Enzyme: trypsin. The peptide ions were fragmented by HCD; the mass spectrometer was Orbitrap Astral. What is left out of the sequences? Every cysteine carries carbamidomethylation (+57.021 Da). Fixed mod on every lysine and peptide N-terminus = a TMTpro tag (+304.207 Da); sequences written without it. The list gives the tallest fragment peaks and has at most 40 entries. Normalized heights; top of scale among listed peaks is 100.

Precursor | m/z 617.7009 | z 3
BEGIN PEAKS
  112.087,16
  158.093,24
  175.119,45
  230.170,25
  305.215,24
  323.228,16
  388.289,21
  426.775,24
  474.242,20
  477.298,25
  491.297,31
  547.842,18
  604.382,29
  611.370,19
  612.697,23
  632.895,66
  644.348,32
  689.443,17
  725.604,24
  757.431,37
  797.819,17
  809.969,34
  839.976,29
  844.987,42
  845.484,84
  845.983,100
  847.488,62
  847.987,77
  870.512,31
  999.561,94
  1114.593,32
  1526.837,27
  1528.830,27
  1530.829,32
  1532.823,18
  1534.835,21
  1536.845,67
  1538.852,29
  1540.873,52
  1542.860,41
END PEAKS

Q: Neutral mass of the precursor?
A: With 1.00728 as the proton mass, (m/z − 1.00728) × 3 = 1850.081 Da.

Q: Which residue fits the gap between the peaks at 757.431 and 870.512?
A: A residue mass of 113.084, that of leucine or isoleucine (L/I), matches the observed gap of 113.081.

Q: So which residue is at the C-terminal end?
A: The residue is arginine (R).

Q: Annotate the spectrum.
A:
- 112.087: R-17 immonium
- 158.093: y1-17
- 175.119: y1
- 305.215: cleaved tag
- 426.775: b2(2+)
- 474.242: y4
- 491.297: b3(2+)
- 547.842: b4(2+)
- 604.382: b5(2+)
- 632.895: b6(2+)
- 644.348: y6
- 689.443: b7(2+)
- 757.431: y7
- 870.512: y8
- 999.561: y9
- 1114.593: y10

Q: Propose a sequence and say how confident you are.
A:
  KDEILGIANNR [firm]

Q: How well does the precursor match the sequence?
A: Taking 617.7030 as the calculated m/z, the error equals -3.4 ppm.

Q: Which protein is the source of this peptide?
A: Fermitin family homolog 3 (FERMT3, Q86UX7), residues 567 to 577.

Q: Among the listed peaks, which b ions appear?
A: b2, b3, b4, b5, b6 and b7.

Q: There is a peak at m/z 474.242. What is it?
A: m/z 474.242: y4, the last 4 residues (ANNR), charge 1+.